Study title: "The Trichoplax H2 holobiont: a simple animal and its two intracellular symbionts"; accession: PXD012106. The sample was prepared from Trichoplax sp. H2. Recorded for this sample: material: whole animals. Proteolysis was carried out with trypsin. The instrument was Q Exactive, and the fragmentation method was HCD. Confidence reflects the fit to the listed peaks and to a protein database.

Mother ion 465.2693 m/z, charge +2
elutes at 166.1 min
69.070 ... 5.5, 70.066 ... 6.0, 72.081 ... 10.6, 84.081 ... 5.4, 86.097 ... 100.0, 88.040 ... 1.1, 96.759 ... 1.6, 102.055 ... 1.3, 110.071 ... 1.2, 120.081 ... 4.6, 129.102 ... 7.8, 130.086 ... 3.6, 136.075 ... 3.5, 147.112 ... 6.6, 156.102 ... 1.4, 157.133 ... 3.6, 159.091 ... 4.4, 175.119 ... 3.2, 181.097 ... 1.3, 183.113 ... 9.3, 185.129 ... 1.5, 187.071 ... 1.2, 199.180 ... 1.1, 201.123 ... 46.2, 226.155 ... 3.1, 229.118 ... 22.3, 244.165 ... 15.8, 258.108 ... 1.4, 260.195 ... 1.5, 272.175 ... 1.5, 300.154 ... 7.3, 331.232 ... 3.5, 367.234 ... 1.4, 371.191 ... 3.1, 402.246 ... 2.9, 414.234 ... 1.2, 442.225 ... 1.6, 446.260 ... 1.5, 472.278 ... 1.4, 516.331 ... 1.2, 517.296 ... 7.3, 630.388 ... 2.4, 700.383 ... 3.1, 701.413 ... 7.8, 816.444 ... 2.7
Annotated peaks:
m/z 147.112: y1 +K
m/z 260.195: y2 +L
m/z 331.232: y3 +A
m/z 446.260: y4 +D
m/z 517.296: y5 +A
m/z 630.388: y6 +L
m/z 701.413: y7 +A
m/z 816.444: y8 +D
m/z 229.118: b2 +ID
m/z 300.154: b3 +A
m/z 129.102: y1-H2O
m/z 130.086: y1-NH3
m/z 201.123: a2
m/z 157.133: int AL-CO
m/z 185.129: int AL
m/z 187.071: int DA
m/z 258.108: int ADA
m/z 371.191: int DALA
m/z 84.081: K-NH3 immonium
m/z 86.097: L/I immonium
m/z 88.040: D immonium
Rank 1: IDALADALK
Certainty: 0.99
Precursor mass error: +1.2 ppm
Backbone bonds with an ion: 8 of 8
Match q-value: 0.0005
From protein: 40S ribosomal protein S15a (TRIADDRAFT_36840, B3SDQ2)
Observed mass: 928.524 Da